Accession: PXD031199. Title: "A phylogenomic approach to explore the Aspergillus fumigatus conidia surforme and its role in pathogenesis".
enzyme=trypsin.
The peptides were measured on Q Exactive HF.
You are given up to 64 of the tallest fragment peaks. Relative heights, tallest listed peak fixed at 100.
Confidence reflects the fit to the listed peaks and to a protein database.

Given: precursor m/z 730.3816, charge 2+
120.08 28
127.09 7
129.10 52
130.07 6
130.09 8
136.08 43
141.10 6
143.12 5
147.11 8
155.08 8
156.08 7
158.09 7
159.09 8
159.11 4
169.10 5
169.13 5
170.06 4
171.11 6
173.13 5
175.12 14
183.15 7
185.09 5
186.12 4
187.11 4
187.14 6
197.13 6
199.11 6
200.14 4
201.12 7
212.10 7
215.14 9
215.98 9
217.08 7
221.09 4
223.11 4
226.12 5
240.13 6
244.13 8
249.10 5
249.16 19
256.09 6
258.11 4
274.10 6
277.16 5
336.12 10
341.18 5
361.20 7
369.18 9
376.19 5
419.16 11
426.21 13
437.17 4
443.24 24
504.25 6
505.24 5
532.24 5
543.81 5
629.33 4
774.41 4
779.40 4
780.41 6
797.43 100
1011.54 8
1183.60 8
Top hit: IYGDTIPASVPGNR
Confidence in the match: 0.90
Molecular formula: C64H102N18O21; Order not fixed by the main ion series: I1-Y2, G3-D4, T5-I6, P7-A8, S9-V10, P11-N13
What each peak is:
120.08 28 ?
127.09 7 internal-PG-CO
129.10 52 ?
130.07 6 ?
130.09 8 ?
136.08 43 immonium Y
141.10 6 internal-PA-CO
143.12 5 ?
147.11 8 ?
155.08 8 internal-PG
156.08 7 ?
158.09 7 y1-NH3
159.09 8 ?
159.11 4 internal-SV-CO
169.10 5 internal-PA
169.13 5 internal-VP-CO
170.06 4 ?
171.11 6 ?
173.13 5 ?
175.12 14 y1
183.15 7 ?
185.09 5 ?
186.12 4 ?
187.11 4 internal-SV
187.14 6 internal-TI-CO
197.13 6 internal-VP
199.11 6 ?
200.14 4 ?
201.12 7 ?
212.10 7 ?
215.14 9 internal-TI
215.98 9 ?
217.08 7 internal-DT
221.09 4 ?
223.11 4 ?
226.12 5 ?
240.13 6 ?
244.13 8 ?
249.10 5 ?
249.16 19 a2
256.09 6 internal-GDT-H2O
258.11 4 ?
274.10 6 internal-GDT
277.16 5 b2
336.12 10 internal-YGD
341.18 5 internal-SVPG
361.20 7 ?
369.18 9 ?
376.19 5 ?
419.16 11 ?
426.21 13 y4-NH3
437.17 4 internal-YGDT
443.24 24 y4
504.25 6 ?
505.24 5 ?
532.24 5 b5-H2O
543.81 5 ?
629.33 4 y6
774.41 4 ?
779.40 4 y8-H2O
780.41 6 y8-NH3
797.43 100 y8
1011.54 8 y10
1183.60 8 y12